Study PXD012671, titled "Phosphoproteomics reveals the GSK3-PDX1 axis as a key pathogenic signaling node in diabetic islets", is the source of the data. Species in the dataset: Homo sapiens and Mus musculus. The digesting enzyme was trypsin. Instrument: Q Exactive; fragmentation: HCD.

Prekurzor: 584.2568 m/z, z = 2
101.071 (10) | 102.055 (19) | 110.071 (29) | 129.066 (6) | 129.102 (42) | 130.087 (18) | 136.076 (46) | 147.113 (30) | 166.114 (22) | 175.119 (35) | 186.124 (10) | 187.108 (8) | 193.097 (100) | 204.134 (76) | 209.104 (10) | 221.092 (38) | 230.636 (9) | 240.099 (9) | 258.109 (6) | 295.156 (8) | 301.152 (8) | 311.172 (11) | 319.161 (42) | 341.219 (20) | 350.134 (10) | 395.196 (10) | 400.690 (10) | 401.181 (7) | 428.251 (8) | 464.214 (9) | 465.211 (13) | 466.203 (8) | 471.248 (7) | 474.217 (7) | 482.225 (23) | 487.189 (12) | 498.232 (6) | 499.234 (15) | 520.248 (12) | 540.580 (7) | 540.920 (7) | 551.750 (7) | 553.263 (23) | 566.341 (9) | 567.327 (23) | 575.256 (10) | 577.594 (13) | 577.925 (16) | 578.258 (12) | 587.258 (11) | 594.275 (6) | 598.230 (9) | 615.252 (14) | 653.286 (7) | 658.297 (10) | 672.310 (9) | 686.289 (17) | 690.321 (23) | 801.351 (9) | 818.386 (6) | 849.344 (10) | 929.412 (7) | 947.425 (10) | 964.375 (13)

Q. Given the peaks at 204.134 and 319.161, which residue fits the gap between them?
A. Here the gap is 115.027, a match for aspartate (D) with its residue mass of 115.027.

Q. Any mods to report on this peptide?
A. The answer is no.

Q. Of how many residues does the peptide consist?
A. Its length is 10 residues.

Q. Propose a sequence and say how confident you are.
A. {"GYEQHAYDGK": "confident, 99%"}

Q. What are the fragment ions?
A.
101.071: immonium Q
102.055: immonium E
110.071: immonium H
129.102: y1-H2O
130.087: y1-NH3
136.076: immonium Y
147.113: y1
186.124: y2-H2O
187.108: y2-NH3
193.097: a2
204.134: y2
209.104: int. HA
221.092: b2
240.099: int. EQ-H2O
258.109: int. EQ
301.152: y3-H2O
319.161: y3
350.134: b3
400.690: y7-H2O(2+)
401.181: y7-NH3(2+)
464.214: y4-H2O
465.211: y8-H2O(2+)
466.203: int. EQHA
474.217: y8(2+)
482.225: y4
553.263: y5
575.256: prec-H2O(2+)
587.258: a5
598.230: b5-NH3
615.252: b5
658.297: a6
672.310: y6-H2O
686.289: b6
690.321: y6
801.351: y7-NH3
818.386: y7
929.412: y8-H2O
947.425: y8
964.375: b8

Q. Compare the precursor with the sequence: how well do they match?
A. The m/z calculates to 584.2569, so the error is -0.2 ppm.

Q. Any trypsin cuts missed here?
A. No.

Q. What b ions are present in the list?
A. b2, b3, b5, b6 and b8.